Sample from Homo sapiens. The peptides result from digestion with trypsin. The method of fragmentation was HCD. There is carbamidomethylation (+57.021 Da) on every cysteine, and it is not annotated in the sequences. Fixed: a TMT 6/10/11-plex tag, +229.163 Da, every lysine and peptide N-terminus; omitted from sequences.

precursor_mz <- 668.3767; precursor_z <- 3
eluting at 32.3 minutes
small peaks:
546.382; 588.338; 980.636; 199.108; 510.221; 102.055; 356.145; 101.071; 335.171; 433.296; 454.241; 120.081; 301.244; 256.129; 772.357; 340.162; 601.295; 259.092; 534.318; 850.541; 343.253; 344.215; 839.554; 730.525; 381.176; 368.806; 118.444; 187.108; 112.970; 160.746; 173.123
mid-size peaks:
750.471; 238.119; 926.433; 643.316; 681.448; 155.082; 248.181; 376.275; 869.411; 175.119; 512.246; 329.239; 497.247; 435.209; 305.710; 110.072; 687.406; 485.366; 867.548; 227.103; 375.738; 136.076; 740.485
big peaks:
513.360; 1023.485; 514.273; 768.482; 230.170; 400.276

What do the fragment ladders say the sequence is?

Converting the precursor at m/z 668.3767 (3+) to neutral mass gives 2002.108 Da.

y series, read from the C-terminus, starting from water plus a proton (19.018):
y1 175.119: +156.101 = R
y? 514.273: +339.154 = a stretch of undetermined residues
y? 643.316: +129.043 = E
y? 772.357: +129.041 = E
y? 869.411: +97.054 = P
y? 926.433: +57.022 = G
y? 1023.485: +97.052 = P
Last y -> MH+ (whole peptide): 979.63 = a stretch of undetermined residues

b ladder from the N-terminus, baseline proton = 1.007:
b1 329.239: +328.232 = V with the terminal +229.16
b2 400.276: +71.037 = A
b3 513.360: +113.084 = L/I
b5 681.448: +168.088 = a gap consistent with A + P
b6 768.482: +87.034 = S
b7 867.548: +99.066 = V
b8 980.636: +113.088 = L/I

What the steps support is VAL[168.088]SVLPGPEE[339.154]R; they leave the rest open. Leu and Ile weigh the same, so both are written L.

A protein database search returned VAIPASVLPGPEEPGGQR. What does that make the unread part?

PA weighs 168.090, for the gap of 168.088.
PGGQ weighs 339.154, for the gap of 339.154.
The whole peptide comes to 2002.105 Da, against 2002.108 measured.

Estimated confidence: near certain
Ion assignments: {"immonium Q": 101.071, "immonium E": 102.055, "PG internal": 155.082, "y1": 175.119, "SV internal": 187.108, "PE-CO internal": 199.108, "PE internal": 227.103, "intact tag": 230.170, "PAS-H2O internal": 238.119, "PAS internal": 256.129, "EE internal": 259.092, "a1": 301.244, "b1": 329.239, "PGGQ internal": 340.162, "PEE internal": 356.145, "PGPE internal": 381.176, "b2": 400.276, "y8^2+": 435.209, "a3": 485.366, "y5-NH3": 497.247, "PGPEE internal": 510.221, "y10^2+": 512.246, "b3": 513.360, "y5": 514.273, "y6": 643.316, "b5": 681.448, "a6": 740.485, "b6-H2O": 750.471, "b6": 768.482, "y7": 772.357, "a7": 839.554, "b7": 867.548, "y8": 869.411, "y9": 926.433, "b8": 980.636, "y10": 1023.485}